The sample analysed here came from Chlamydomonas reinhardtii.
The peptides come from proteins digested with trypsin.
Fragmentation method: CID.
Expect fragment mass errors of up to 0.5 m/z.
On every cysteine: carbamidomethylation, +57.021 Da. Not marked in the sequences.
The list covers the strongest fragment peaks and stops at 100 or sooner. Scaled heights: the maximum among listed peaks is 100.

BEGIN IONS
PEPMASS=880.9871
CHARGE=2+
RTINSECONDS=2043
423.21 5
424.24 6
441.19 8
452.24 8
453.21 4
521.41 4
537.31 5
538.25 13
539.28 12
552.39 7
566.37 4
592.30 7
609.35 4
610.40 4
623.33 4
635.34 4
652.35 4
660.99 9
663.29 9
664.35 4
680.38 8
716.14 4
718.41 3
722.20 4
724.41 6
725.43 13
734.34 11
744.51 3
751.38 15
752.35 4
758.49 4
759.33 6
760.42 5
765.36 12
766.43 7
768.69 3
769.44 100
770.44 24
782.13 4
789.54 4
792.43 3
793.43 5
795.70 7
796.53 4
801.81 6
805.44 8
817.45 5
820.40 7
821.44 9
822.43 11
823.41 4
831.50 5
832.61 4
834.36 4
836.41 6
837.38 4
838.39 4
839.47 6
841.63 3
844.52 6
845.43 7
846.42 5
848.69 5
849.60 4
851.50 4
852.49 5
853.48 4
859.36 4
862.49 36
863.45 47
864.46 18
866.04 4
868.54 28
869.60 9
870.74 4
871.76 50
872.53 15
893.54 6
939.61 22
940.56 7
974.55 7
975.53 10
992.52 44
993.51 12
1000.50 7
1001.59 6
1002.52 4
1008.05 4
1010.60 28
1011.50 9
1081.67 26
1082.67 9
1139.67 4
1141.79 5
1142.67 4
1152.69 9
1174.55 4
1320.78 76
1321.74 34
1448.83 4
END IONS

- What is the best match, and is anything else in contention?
  QALQPAAAAAVPSGPAAAAK [secure]

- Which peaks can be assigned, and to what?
  769.44 y9, 1320.78 y16, 871.76 prec-H2O 2+, 992.52 b11, 1321.74 y16 isotope, 868.54 y10, 1010.60 y12, 1081.67 y13, 770.44 y9 isotope, 939.61 y11, 751.38 b8, 538.25 b5, 993.51 b11 isotope, 734.34 b8-NH3, 822.43 b9, 975.53 b11-NH3, 869.60 y10 isotope, 1011.50 y12 isotope, 663.29 b7-NH3, 660.99 y16 2+, 1152.69 y14, 1082.67 y13 isotope, 441.19 b4, 680.38 b7, 805.44 b9-NH3, 592.30 b6-NH3, 974.55 b11-H2O, 940.56 y11 isotope, 893.54 b10, 424.24 b4-NH3, 423.21 b4-H2O, 609.35 b6, 851.50 y10-NH3, 823.41 b9 isotope, 1448.83 y17, 664.35 b7-NH3 isotope

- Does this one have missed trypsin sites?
  None.